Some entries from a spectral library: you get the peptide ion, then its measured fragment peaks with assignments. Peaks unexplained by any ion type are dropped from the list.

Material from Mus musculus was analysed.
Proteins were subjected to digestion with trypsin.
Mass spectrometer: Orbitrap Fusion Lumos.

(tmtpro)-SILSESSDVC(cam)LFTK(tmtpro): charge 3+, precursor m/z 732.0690
120.080 ... 26 "immonium F"
183.112 ... 4 "int LS-H2O"
199.071 ... 7 "int SE-H2O"
201.123 ... 5 "int LS"
217.081 ... 8 "int SE"
246.126 ... 17 "int C(cam)L-CO"
249.123 ... 4 "int FT"
272.087 ... 8 "int SSD-H2O"
274.121 ... 5 "int C(cam)L"
290.098 ... 4 "int SSD"
305.214 ... 25 "cleaved tag"
392.246 ... 17 "b1"
451.319 ... 77 "y1"
487.319 ... 4 "b2-H2O"
505.329 ... 51 "b2"
534.355 ... 4 "y2-H2O"
552.367 ... 70 "y2"
590.418 ... 7 "a3"
600.403 ... 6 "b3-H2O"
618.413 ... 100 "b3"
681.423 ... 5 "y3-H2O"
687.435 ... 20 "b4-H2O"
699.434 ... 60 "y3"
705.445 ... 37 "b4"
812.518 ... 11 "y4"
816.477 ... 24 "b5-H2O"
834.487 ... 49 "b5"
903.507 ... 6 "b6-H2O"
921.518 ... 13 "b6"
972.547 ... 11 "y5"
1008.549 ... 6 "b7"
1105.566 ... 6 "b8-H2O"
1123.576 ... 72 "b8"
1222.644 ... 15 "b9"
Probability: 99%

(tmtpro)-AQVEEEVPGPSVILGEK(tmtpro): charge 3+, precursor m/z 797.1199
242.113 ... 6 "int GPS"
266.149 ... 11 "int PSV-H2O"
284.160 ... 8 "int PSV"
305.214 ... 57 "cleaved tag"
339.165 ... 16 "int PGPS"
348.257 ... 8 "a1"
376.251 ... 23 "b1"
438.233 ... 11 "int PGPSV"
451.319 ... 100 "y1"
504.309 ... 52 "b2"
551.319 ... 8 "int PGPSVI"
562.351 ... 6 "y2-H2O"
575.382 ... 6 "a3"
580.361 ... 18 "y2"
603.378 ... 35 "b3"
637.383 ... 79 "y3"
650.893 ... 6 "y10²⁺"
732.419 ... 38 "b4"
750.467 ... 44 "y4"
861.461 ... 38 "b5"
863.549 ... 21 "y5"
962.511 ... 16 "a6"
990.504 ... 98 "b6"
1061.581 ... 8 "a7"
1089.573 ... 55 "b7"
Probability: 99%

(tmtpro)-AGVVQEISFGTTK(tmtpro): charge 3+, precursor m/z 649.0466
120.080 ... 30 "immonium F"
201.123 ... 4 "int IS"
205.097 ... 2 "int FG"
207.112 ... 9 "int SF-CO"
228.134 ... 13 "int VQ"
230.113 ... 3 "int QE-CO"
235.107 ... 4 "int SF"
240.097 ... 8 "int QE-H2O"
258.108 ... 20 "int QE"
305.214 ... 22 "cleaved tag"
346.716 ... 4 "y4-H2O²⁺"
357.176 ... 4 "int VQE"
376.251 ... 9 "b1"
433.272 ... 16 "b2"
451.319 ... 51 "y1"
504.345 ... 14 "a3"
532.340 ... 100 "b3"
552.367 ... 25 "y2"
603.414 ... 4 "a4"
631.409 ... 79 "b4"
653.414 ... 16 "y3"
692.425 ... 9 "y4-H2O"
710.435 ... 36 "y4"
731.474 ... 3 "a5"
759.467 ... 39 "b5"
839.492 ... 3 "y5-H2O"
857.503 ... 8 "y5"
860.514 ... 6 "a6"
871.483 ... 3 "b6-NH3"
888.509 ... 51 "b6"
926.524 ... 8 "y6-H2O"
944.536 ... 14 "y6"
1001.594 ... 4 "b7"
1070.614 ... 10 "b8-H2O"
1088.622 ... 2 "b8"
Probability: 99%